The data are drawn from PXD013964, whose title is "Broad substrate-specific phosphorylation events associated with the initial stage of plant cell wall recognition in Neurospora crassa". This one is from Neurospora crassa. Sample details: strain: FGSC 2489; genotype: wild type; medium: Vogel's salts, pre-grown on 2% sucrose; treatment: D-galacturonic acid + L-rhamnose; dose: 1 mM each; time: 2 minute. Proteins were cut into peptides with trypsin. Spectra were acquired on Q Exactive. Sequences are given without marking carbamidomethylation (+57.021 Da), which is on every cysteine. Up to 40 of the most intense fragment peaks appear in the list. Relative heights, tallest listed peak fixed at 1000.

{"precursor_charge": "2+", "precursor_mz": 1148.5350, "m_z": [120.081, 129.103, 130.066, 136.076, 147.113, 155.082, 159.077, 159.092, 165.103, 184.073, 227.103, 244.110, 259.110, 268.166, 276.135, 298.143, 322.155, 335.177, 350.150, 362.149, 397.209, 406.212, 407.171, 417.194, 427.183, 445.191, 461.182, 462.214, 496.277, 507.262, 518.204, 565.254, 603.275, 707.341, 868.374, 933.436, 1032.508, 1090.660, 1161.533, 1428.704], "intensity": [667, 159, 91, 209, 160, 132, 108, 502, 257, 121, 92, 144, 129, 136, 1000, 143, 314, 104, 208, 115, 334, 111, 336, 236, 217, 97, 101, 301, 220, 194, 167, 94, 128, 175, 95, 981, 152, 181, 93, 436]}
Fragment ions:
276.135  b2+
933.436  y9+
120.081  F immonium
159.092  W immonium
1428.704  y14+
407.171  internal WYG
397.209  internal PGLE
322.155  internal WY-CO
462.214  b3+
496.277  internal PGLEV
427.183  internal PEAE
136.076  Y immonium
350.150  internal WY
507.262  y5+
707.341  y7+
147.113  y1+
129.103  y1-H2O+
1032.508  y10+
244.110  internal GW
268.166  internal PGL
155.082  internal PG
259.110  b2-NH3+
406.212  y4+
335.177  y3+
445.191  b3-NH3+
868.374  b6+
227.103  internal PE
Assignment: FQWYGWPGLEVPEAETAGMK
Conf.: 99%
Other possibilities: nothing close
Precursor error: -5.0 ppm
Explained intensity: 81%
Bond coverage: 10 of 19
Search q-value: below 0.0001
Source protein: Trehalose-6-phosphate synthase (NCU09715, Q7S2R1)
Organism: Neurospora crassa
Precursor neutral mass: 2295.055 Da